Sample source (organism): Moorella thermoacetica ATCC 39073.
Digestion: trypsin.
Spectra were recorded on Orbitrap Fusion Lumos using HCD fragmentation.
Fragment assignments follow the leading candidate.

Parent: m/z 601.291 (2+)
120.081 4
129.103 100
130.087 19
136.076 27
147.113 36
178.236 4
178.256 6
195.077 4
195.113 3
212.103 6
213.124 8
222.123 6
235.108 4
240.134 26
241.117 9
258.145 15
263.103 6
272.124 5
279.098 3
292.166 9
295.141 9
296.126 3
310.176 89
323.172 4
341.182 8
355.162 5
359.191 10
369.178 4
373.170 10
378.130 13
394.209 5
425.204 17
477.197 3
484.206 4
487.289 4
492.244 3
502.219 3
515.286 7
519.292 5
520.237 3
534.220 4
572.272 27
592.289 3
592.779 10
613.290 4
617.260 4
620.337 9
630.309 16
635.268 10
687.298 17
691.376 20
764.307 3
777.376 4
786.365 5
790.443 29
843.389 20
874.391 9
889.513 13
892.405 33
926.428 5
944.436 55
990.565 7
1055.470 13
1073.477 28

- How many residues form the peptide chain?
  Number of residues: 10.

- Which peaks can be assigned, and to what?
  147.113 [y1 +K], 310.176 [y2 +Y], 425.204 [y3 +D], 572.272 [y4 +F], 687.298 [y5 +D], 786.365 [y6 +V], 843.389 [y7 +G], 944.436 [y8 +T], 1073.477 [y9 +E], 258.145 [b2 +KE], 359.191 [b3 +T], 515.286 [b5 +GV], 630.309 [b6 +D], 777.376 [b7 +F], 892.405 [b8 +D], 1055.470 [b9 +Y], 129.103 [y1-H2O], 130.087 [y1-NH3], 292.166 [y2-H2O], 926.428 [y8-H2O], 240.134 [b2-H2O], 241.117 [b2-NH3], 341.182 [b3-H2O], 874.391 [b8-H2O], 487.289 [a5], 592.289 [precursor-H2O++], 592.779 [precursor-NH3++], 235.108 [internal-DF-CO], 263.103 [internal-DF], 272.124 [internal-GVD], 279.098 [internal-DY], 373.170 [internal-TGVD], 378.130 [internal-DFD], 477.197 [internal-VDFD], 120.081 [F immonium], 136.076 [Y immonium]

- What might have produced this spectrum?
  KETGVDFDYK - confident
Probably mixed in: NPTVVATGSISR (2+, m/z 601.33): 212.103 [b2], 519.292 [y5], 620.337 [y6], 691.376 [y7], 790.443 [y8], 889.513 [y9], 990.565 [y10]